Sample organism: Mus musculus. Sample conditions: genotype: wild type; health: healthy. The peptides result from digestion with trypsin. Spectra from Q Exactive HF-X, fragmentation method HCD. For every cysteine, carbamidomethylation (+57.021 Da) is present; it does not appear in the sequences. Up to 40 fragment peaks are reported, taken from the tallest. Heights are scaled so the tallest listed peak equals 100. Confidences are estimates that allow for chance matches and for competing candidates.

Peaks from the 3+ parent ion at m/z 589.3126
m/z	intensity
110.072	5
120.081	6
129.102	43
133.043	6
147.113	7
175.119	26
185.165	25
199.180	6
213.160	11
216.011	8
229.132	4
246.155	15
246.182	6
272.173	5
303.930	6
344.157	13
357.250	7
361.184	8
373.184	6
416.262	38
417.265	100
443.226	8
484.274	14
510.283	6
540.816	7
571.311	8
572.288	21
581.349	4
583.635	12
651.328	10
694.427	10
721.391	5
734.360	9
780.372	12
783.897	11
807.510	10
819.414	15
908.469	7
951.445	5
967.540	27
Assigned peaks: imm(F) 120.08, y1 175.12, y2 272.17, prec-NH3+++ 583.64, y5 651.33, y12++ 734.36, y6 780.37, y13++ 783.90, y14++ 819.41, y7 908.47
Possible sequences:
#1 KAVTEETVKEFMTPR [99%]
Modified residues: none; Theoretical neutral mass: 1764.9080 Da; Intensity explained: 21%; Bond coverage: 8 of 14; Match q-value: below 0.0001; Protein's organism: Mus musculus; Order not fixed by the main ion series: T4-V8, F11-T13